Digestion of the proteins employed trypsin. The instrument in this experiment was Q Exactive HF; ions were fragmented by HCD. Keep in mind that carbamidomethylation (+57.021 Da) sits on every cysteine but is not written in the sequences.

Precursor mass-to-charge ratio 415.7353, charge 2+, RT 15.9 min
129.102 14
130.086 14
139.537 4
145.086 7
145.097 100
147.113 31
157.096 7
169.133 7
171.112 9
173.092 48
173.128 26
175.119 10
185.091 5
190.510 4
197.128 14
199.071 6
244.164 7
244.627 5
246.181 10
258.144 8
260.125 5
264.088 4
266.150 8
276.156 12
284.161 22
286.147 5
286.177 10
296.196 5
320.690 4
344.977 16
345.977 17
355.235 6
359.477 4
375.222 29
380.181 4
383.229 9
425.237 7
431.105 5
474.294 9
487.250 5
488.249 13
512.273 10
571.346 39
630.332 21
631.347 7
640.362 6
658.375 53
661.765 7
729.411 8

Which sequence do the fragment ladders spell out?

Precursor at m/z 415.7353 and 2+, hence neutral mass 829.456 Da.

y ions: C-terminus first, starting mass water plus a proton (19.018):
y1 147.113: +128.095 = K
y2 276.156: +129.043 = E
y3 375.222: +99.066 = V
y4 474.294: +99.072 = V
y5 571.346: +97.052 = P
y6 658.375: +87.029 = S
y7 729.411: +71.036 = A
Between the last y ion and the whole peptide (MH+): 101.05 = T

b series (read from the N-terminus; start 1.007, a proton):
b2 173.092: +172.085 = a gap (could be A + T, in either order)
b3 260.125: +87.033 = S

The matched sequence, TASPVVEK, has a theoretical mass of 829.455 Da.

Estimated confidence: 99%
Peak annotations: 129.102 is y1-H2O | 130.086 is y1-NH3 | 145.097 is a2 | 147.113 is y1 | 157.096 is int. SP-CO | 169.133 is int. PV-CO | 173.092 is b2 | 185.091 is int. SP | 197.128 is int. PV | 258.144 is y2-H2O | 260.125 is b3 | 266.150 is int. SPV-H2O | 276.156 is y2 | 284.161 is int. SPV | 286.177 is y5(2+) | 296.196 is int. PVV | 320.690 is y6-H2O(2+) | 375.222 is y3 | 383.229 is int. SPVV | 425.237 is int. PVVE | 474.294 is y4 | 571.346 is y5 | 640.362 is y6-H2O | 658.375 is y6 | 729.411 is y7